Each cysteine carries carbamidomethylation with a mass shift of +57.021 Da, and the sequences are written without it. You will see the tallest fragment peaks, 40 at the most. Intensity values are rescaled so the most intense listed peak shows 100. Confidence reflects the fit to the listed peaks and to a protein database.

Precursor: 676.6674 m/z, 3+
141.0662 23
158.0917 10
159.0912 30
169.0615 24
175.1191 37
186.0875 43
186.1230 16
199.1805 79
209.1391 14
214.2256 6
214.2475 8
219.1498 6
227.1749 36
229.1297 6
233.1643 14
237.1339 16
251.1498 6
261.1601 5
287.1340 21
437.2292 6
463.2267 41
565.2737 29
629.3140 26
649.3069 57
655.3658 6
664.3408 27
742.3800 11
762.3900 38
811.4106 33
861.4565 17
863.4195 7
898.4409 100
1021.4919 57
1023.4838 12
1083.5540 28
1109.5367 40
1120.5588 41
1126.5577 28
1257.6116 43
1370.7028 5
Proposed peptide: ANTGQWIHVCVLWSSNR
Chance of being right: 99%
Modifications: only the fixed ones | Elemental formula: C89H134N28O25S | Mass error: +0.4 ppm | Matched intensity: 51% | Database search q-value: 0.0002 | Precursor neutral mass: 2026.980 Da
What each peak is: a2 = 158.0917 | imm(W) = 159.0912 | b2-NH3 = 169.0615 | y1 = 175.1191 | b2 = 186.0875 | internal HV-CO = 209.1391 | internal HV = 237.1339 | internal IH = 251.1498 | b3 = 287.1340 | internal WIH = 437.2292 | y4 = 463.2267 | y10++ = 629.3140 | y5 = 649.3069 | y6 = 762.3900 | y7 = 861.4565 | y8 = 1021.4919 | y9 = 1120.5588 | y10 = 1257.6116 | y11 = 1370.7028

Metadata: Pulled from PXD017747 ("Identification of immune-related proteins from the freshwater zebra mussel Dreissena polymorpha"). Species sampled: Dreissena polymorpha. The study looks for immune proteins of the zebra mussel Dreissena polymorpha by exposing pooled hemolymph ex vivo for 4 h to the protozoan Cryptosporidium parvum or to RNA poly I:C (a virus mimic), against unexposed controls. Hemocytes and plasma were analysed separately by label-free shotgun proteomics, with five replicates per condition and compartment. The peptides result from digestion with trypsin. Data were collected on Q Exactive HF.